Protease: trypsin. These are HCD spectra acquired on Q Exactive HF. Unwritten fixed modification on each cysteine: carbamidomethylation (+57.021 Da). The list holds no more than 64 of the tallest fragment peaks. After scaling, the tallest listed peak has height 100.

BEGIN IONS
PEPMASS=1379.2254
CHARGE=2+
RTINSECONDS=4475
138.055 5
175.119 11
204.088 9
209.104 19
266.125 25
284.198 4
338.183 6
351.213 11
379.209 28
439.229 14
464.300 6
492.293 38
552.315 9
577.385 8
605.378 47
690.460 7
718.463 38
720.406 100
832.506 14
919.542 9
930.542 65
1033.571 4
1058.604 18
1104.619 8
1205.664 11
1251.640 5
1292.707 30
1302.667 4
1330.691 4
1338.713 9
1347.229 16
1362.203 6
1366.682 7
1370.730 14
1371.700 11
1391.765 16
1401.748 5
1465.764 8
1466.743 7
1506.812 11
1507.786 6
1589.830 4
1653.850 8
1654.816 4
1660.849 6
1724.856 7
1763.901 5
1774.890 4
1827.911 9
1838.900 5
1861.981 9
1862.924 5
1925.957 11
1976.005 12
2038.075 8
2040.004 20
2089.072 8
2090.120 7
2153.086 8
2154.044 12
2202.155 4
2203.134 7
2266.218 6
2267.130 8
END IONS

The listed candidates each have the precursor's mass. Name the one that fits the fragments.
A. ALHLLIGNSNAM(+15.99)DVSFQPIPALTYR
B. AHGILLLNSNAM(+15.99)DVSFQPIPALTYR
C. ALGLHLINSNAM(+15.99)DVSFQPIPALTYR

AHGILLLNSNAM(+15.99)DVSFQPIPALTYR, labeled B.

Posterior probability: 99%
Annotation:
- 175.119: y1
- 338.183: y2
- 439.229: y3
- 552.315: y4
- 720.406: y6
- 930.542: y8
- 1058.604: y9
- 1205.664: y10
- 1292.707: y11
- 1391.765: y12
- 1506.812: y13
- 1653.850: y14
- 1724.856: y15
- 1838.900: y16
- 1925.957: y17
- 2040.004: y18
- 2153.086: y19
- 209.104: b2
- 266.125: b3
- 379.209: b4
- 492.293: b5
- 605.378: b6
- 718.463: b7
- 832.506: b8
- 919.542: b9
- 1033.571: b10
- 1104.619: b11
- 1251.640: b12
- 1366.682: b13
- 1465.764: b14
- 1827.911: b17
- 2038.075: b19
- 1589.830: y14-CH4SO
- 2089.072: y19-CH4SO
- 2202.155: y20-CH4SO
- 1401.748: b14-CH4SO
- 1763.901: b17-CH4SO
- 351.213: a4
- 464.300: a5
- 577.385: a6
- 1347.229: parent-CH4SO++
- 1370.730: parent-NH3++
- 284.198: int. GIL